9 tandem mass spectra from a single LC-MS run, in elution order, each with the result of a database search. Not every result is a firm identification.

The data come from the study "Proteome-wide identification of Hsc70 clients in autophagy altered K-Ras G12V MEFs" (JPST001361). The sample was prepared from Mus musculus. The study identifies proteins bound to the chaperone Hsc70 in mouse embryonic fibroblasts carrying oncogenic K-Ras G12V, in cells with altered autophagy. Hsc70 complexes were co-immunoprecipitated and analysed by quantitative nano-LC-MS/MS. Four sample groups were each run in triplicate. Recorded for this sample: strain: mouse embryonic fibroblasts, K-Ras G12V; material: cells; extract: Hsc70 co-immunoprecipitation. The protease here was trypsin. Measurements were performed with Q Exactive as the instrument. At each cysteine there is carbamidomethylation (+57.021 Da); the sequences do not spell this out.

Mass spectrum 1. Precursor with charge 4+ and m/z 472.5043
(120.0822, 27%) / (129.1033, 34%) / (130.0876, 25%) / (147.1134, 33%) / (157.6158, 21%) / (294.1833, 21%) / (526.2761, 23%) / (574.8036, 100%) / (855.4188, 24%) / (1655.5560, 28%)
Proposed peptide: KQAGPASVPLRTEEEFK (0.90)
Precursor error: -0.9 ppm
Source protein: Protein disulfide-isomerase A3 (Pdia3, P27773)
Fragment matches: 120.0822 is immonium F, 129.1033 is y1-H2O, 130.0876 is y1-NH3, 147.1134 is y1, 294.1833 is y2, 526.2761 is y8²⁺, 574.8036 is y9²⁺

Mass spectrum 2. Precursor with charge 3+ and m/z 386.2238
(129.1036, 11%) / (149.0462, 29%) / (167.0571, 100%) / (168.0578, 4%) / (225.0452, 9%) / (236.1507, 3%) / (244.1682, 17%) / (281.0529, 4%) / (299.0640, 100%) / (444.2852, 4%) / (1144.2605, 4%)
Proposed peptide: KELVLESNPK (0.60)
Fragment matches: 129.1036 is y1-H2O, 244.1682 is y2

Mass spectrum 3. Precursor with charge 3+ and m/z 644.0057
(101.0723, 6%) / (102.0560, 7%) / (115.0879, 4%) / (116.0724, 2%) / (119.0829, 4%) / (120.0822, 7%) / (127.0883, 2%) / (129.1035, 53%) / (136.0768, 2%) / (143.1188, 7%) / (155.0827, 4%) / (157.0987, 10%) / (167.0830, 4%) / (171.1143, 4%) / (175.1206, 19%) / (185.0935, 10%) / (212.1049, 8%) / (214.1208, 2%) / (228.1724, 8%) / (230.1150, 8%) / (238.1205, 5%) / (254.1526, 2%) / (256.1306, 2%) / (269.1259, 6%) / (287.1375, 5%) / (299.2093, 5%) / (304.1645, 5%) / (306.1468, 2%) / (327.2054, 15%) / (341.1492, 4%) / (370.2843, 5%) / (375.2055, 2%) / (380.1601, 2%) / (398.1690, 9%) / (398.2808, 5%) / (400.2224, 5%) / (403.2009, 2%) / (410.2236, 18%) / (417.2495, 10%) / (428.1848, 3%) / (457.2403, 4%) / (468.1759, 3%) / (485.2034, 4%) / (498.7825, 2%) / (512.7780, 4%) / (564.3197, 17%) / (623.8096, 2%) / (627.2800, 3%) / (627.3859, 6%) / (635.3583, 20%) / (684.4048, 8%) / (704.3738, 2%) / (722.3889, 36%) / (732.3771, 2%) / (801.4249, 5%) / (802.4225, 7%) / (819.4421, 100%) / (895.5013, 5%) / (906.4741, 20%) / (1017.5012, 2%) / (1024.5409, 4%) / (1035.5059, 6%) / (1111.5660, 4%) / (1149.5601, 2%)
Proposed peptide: VKGITQGPNESPSAFLER (0.98)
Precursor error: -0.2 ppm
Fragment matches: 101.0723 is immonium Q, 102.0560 is immonium E, 120.0822 is immonium F, 127.0883 is internal GP-CO, 143.1188 is internal GI-CO, 155.0827 is internal GP, 157.0987 is internal SP-CO, 167.0830 is internal SP-H2O, 171.1143 is internal GI, 175.1206 is y1, 185.0935 is internal SP, 212.1049 is internal PN, 228.1724 is b2, 230.1150 is internal TQ, 238.1205 is internal PSA-H2O, 256.1306 is internal PSA, 269.1259 is internal GPN, 287.1375 is y2-NH3, 299.2093 is internal KGI, 304.1645 is y2, 306.1468 is internal SAF, 341.1492 is internal PNE, 370.2843 is a4, 398.1690 is internal GPNE, 398.2808 is b4, 400.2224 is y3-NH3, 403.2009 is internal PSAF, 410.2236 is y7²⁺, 417.2495 is y3, 512.7780 is b10²⁺, 564.3197 is y4, 623.8096 is y11²⁺, 627.3859 is b6, 635.3583 is y5, 684.4048 is b7, 704.3738 is y6-H2O, 722.3889 is y6, 801.4249 is y7-H2O, 802.4225 is y7-NH3, 819.4421 is y7, 895.5013 is b9, 906.4741 is y8, 1017.5012 is y9-H2O, 1024.5409 is b10, 1035.5059 is y9, 1111.5660 is b11, 1149.5601 is y10

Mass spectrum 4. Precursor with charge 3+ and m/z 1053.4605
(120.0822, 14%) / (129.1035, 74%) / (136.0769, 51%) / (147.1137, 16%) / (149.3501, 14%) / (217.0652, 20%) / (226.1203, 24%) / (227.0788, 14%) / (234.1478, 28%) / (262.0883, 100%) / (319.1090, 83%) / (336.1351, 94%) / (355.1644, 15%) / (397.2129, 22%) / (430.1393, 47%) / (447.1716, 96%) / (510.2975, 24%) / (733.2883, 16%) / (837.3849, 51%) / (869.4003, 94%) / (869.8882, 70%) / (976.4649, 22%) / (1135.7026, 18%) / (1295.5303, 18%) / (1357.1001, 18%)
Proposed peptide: M[Oxidation]NGQPQENYKNTPPTM[Oxidation]DTDGSYFLYSK (0.90)
Precursor error: -1.5 ppm
Fragment matches: 120.0822 is immonium F, 129.1035 is y1-H2O, 136.0769 is immonium Y, 147.1137 is y1, 226.1203 is internal QP, 234.1478 is y2, 262.0883 is b2, 319.1090 is b3, 355.1644 is internal PQE, 397.2129 is y3, 430.1393 is b4-NH3, 447.1716 is b4, 510.2975 is y4, 869.4003 is y15²⁺

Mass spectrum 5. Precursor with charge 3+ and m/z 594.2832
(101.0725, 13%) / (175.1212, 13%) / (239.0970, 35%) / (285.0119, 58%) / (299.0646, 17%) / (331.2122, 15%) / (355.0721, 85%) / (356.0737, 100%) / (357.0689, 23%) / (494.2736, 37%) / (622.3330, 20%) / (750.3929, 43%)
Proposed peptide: VDATEESDLAQQYGVR (0.90)
Precursor error: +0.1 ppm
Source protein: Protein disulfide-isomerase (P4hb, P09103)
Fragment matches: 101.0725 is immonium Q, 175.1212 is y1, 331.2122 is y3, 494.2736 is y4, 622.3330 is y5, 750.3929 is y6

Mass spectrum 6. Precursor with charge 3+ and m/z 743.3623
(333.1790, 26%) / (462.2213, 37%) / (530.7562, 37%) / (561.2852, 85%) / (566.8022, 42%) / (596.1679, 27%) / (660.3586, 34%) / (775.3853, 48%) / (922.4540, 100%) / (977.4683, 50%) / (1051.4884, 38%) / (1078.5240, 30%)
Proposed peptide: YLRSVGDGETVEFDVVEGEK (0.90)
Precursor error: +0.3 ppm
Fragment matches: 333.1790 is y3, 462.2213 is y4, 530.7562 is b10-H2O²⁺, 561.2852 is y5, 660.3586 is y6, 775.3853 is y7, 922.4540 is y8, 977.4683 is b9, 1051.4884 is y9, 1078.5240 is b10

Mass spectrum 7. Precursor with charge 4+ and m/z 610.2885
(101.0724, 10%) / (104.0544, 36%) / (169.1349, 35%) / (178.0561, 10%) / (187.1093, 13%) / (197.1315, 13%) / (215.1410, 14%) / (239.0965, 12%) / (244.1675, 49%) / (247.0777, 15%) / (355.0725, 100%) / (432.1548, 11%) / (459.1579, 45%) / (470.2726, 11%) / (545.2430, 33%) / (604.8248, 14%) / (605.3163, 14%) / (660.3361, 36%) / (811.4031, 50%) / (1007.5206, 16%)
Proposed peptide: MDINAPDMDVQGPDWHLKMPK (0.90)
Precursor error: +0.8 ppm
Source protein: AHNAK nucleoprotein (Ahnak, E9Q616)
Fragment matches: 101.0724 is immonium Q, 104.0544 is immonium M, 244.1675 is y2, 247.0777 is b2, 459.1579 is internal PDMD, 470.2726 is y7²⁺, 545.2430 is b5, 604.8248 is y10²⁺, 660.3361 is y11-NH3²⁺

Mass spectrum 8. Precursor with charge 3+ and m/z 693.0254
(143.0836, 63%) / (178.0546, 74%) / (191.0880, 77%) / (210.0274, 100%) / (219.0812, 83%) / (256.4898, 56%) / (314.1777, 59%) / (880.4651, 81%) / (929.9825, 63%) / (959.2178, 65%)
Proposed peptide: SMVEEGTGLRLLEAAAQSSK (0.60)
Fragment matches: 191.0880 is a2, 219.0812 is b2, 880.4651 is y17²⁺, 929.9825 is y18²⁺

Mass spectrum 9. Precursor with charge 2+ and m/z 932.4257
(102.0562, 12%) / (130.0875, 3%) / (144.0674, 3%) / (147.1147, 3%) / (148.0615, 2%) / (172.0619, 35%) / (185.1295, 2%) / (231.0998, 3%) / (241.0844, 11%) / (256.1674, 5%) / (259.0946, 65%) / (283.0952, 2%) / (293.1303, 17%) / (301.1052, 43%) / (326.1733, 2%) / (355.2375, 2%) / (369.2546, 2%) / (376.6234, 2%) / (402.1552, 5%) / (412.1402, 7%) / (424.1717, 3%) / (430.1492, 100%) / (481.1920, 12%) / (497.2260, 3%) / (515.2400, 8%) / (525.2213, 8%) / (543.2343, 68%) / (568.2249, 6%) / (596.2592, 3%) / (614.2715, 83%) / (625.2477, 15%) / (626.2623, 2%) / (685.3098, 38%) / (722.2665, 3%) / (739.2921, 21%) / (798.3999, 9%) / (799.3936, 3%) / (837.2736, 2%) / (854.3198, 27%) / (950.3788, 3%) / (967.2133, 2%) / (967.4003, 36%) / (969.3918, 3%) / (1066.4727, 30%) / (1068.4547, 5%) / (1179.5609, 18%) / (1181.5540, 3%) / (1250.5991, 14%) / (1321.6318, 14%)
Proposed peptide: not identified